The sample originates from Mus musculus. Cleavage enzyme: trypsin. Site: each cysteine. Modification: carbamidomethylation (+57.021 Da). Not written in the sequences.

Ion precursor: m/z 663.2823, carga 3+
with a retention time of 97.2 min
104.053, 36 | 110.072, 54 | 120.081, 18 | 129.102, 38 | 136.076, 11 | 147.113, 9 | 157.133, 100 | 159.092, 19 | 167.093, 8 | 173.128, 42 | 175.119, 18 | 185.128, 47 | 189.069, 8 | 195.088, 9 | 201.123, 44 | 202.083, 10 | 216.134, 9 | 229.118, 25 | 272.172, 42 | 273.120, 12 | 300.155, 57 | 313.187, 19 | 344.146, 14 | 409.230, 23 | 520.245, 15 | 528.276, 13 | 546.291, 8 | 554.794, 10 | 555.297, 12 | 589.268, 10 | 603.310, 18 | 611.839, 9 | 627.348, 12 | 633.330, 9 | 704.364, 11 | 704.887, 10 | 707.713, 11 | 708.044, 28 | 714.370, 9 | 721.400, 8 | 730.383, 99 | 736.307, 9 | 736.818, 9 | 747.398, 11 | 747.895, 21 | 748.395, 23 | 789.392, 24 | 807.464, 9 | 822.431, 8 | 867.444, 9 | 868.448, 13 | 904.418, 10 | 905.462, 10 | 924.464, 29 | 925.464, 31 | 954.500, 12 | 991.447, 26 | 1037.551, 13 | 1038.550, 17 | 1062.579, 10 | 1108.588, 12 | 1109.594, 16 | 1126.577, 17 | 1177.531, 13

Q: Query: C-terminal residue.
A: R, that is, arginine.

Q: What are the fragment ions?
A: 175.119 = y1, 272.172 = y2, 409.230 = y3, 546.291 = y4, 603.310 = y5, 789.392 = y6, 904.418 = y7, 991.447 = y8, 1177.531 = y9, 589.268 = y9++, 189.069 = b2, 528.276 = y4-H2O, 104.053 = imm M, 110.072 = imm H, 120.081 = imm F, 159.092 = imm W

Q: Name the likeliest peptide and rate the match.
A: MGDNVM[+15.9949]FWSDWGHHPR
ID confidence: high, 98%

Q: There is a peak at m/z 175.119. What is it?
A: m/z 175.119 = y1; the last residue (R), charge 1+.

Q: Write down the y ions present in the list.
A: y1, y2, y3, y4, y5, y6, y7, y8 and y9.

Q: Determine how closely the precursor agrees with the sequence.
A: The calculated m/z is 663.2824, so the error is -0.2 ppm.

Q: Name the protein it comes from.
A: Low-density lipoprotein receptor-related protein 2 (Lrp2, A2ARV4), residues 1564 to 1579.